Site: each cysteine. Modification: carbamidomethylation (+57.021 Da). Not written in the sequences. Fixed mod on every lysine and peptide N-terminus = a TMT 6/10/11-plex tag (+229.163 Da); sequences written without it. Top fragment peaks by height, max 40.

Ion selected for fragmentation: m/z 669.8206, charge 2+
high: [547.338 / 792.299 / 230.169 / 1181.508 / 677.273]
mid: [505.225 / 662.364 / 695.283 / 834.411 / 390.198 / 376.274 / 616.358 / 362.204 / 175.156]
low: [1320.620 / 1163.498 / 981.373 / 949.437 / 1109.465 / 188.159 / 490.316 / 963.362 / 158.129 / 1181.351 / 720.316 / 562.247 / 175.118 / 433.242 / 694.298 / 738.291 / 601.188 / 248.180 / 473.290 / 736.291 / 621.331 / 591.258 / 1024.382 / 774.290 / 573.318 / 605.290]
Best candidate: CDGDN[Deamidated]GNK
P(correct): 99%
Alternatives: none found
Mods: deamidation on N5
Formula: C47[13C]8H89N13[15N]2O21S
Mass error: -1.6 ppm
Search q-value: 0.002
Residues whose order the peaks leave open: none
Fragment assignments:
230.169 intact tag
362.204 a1
376.274 y1
390.198 b1
473.290 y2-NH3
490.316 y2
505.225 b2
547.338 y3
562.247 b3
662.364 y4
677.273 b4
774.290 b5-H2O
792.299 b5
834.411 y6
949.437 y7
963.362 b7

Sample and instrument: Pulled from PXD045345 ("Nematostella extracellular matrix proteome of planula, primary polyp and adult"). The sample under study is from Nematostella vectensis. Conditions of this sample: material: decellularized mesoglea (extracellular matrix). Digested with trypsin. Instrument: Q Exactive.